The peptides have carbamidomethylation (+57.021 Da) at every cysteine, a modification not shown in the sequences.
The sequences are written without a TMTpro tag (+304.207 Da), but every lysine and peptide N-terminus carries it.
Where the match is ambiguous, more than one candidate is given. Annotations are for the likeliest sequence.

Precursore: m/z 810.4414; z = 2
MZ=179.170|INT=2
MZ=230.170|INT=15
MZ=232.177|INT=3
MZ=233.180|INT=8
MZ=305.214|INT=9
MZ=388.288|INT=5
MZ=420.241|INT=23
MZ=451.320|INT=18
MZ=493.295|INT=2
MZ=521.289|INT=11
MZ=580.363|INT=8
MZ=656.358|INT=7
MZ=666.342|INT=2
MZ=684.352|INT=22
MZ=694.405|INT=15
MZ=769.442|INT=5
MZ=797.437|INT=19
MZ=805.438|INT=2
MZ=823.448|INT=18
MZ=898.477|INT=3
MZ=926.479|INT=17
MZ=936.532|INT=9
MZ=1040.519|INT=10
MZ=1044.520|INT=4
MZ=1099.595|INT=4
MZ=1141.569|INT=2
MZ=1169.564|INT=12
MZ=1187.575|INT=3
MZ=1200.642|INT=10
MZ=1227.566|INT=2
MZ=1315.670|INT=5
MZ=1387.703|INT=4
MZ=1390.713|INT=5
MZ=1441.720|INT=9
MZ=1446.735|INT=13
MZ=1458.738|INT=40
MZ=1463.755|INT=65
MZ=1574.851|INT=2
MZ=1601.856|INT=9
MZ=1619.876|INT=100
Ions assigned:
305.21  cleaved tag
420.24  b1+
451.32  y1+
493.30  a2+
521.29  b2+
656.36  a3+
666.34  b3-H2O+
684.35  b3+
694.41  y3+
769.44  a4+
797.44  b4+
805.44  y4-H2O+
823.45  y4+
926.48  b5+
936.53  y5+
1099.60  y6+
1141.57  a7+
1169.56  b7+
1200.64  y7+
1619.88  prec+
Potential peptides:
- DTYIEDQK - firm, 99%
Modifications: only the fixed ones | Chemical formula: C59[13C]14H116N12[15N]4O24 | Calculated mass: 1618.8699 Da | Mass error: -1.0 ppm | Share of listed intensity explained: 59% | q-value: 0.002 | From protein: A-kinase anchor protein 13 isoform X1 (AKAP13, A0A9F5IUF1) | Position in protein: 2451-2458 | Organism: Python bivittatus | Measured neutral mass: 1618.868 Da | Specificity: one end was not made by the enzyme

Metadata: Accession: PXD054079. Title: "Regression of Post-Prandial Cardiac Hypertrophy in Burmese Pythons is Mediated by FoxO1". Biological source: Python bivittatus. Experimental condition: material: heart ventricle tissue; mixed: pooled feeding timepoints (TMT multiplex). Proteins were digested with trypsin. Recorded on Q Exactive HF-X. Multiply charged fragments may be listed at their singly charged m/z, since the data were charge-deconvoluted.